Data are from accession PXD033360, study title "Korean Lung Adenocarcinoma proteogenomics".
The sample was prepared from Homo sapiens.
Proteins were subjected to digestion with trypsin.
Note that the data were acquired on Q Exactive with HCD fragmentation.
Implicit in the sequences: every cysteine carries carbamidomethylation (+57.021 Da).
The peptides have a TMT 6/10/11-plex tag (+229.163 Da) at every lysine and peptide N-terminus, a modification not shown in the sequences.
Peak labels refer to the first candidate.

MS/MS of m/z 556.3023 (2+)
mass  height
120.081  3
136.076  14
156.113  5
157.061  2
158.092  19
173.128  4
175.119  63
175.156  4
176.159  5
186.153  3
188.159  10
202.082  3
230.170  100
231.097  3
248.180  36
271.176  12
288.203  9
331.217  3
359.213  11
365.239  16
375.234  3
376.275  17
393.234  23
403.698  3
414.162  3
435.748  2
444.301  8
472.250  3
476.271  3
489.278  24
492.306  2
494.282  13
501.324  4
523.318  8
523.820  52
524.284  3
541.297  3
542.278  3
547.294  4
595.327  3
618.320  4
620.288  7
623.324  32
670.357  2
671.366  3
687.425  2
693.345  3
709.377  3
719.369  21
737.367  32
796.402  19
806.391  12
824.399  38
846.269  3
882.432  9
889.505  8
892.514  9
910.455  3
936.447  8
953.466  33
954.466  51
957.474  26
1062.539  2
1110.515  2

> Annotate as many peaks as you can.
y1 +R 175.119
y2 +L 288.203
y3 +S 375.234
y4 +N 489.278
y5 +E 618.320
y6 +T 719.369
b1 +Y 393.234
b2 +T 494.282
b3 +E 623.324
b4 +N 737.367
b5 +S 824.399
y1-NH3 158.092
y2-NH3 271.176
y4-NH3 472.250
b2-H2O 476.271
b5-H2O 806.391
a1 365.239
a3 595.327
a5 796.402
prec-H2O²⁺ 547.294
internal-NS 202.082
internal-TE 231.097
imm. Y 136.076
cleaved tag 230.170

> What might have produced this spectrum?
1. YTENSLR (prob. 0.99)

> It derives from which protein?
Alpha-(1,6)-fucosyltransferase (FUT8, Q9BYC5), residues 442 to 448.

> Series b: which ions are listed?
b1, b2, b3, b4 and b5.

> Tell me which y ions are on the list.
y1, y2, y3, y4, y5 and y6.